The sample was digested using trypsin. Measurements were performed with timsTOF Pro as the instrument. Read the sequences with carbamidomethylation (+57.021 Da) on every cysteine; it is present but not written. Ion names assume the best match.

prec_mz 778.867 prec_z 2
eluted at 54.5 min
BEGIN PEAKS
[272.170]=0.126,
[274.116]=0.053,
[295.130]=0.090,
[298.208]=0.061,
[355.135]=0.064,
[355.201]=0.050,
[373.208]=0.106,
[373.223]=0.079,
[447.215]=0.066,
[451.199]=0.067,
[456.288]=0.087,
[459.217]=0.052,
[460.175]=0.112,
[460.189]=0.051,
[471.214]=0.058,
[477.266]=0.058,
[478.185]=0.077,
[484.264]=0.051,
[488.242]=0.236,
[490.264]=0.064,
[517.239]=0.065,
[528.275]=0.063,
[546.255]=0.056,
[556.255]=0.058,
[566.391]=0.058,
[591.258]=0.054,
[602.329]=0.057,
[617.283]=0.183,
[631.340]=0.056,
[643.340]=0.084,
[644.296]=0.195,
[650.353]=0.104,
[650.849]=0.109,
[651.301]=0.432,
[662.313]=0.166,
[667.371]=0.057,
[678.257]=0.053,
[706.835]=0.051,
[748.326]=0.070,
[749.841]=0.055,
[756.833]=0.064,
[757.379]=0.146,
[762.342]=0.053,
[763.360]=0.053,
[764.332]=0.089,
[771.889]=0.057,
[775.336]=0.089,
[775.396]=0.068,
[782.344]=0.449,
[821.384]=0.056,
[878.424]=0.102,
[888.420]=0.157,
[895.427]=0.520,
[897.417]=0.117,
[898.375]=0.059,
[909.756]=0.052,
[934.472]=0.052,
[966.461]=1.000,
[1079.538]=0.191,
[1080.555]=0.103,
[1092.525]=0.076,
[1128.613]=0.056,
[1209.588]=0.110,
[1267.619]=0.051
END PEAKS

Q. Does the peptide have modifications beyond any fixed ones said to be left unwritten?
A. Yes. To report: deamidation on N11.

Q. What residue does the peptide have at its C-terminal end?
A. Residue: arginine (R).

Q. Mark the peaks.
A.
- 272.170: y2
- 373.223: y3
- 488.242: y4
- 651.301: y5
- 782.344: y6
- 895.427: y7
- 966.461: y8
- 1079.538: y9
- 706.835: y12²⁺
- 478.185: b5
- 662.313: b7
- 775.396: b8
- 355.201: y3-H2O
- 471.214: y4-NH3
- 764.332: y6-H2O
- 878.424: y7-NH3
- 274.116: b3-H2O
- 460.189: b5-H2O
- 644.296: b7-H2O
- 757.379: b8-H2O
- 888.420: b9-H2O
- 298.208: internal LAL

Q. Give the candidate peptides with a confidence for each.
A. {"GSFGELALMYN[Deamidated]TPR": 0.95}

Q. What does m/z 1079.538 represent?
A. Ion y9 is the peak at m/z 1079.538: the last 9 residues (LALMYNTPR), charge 1+.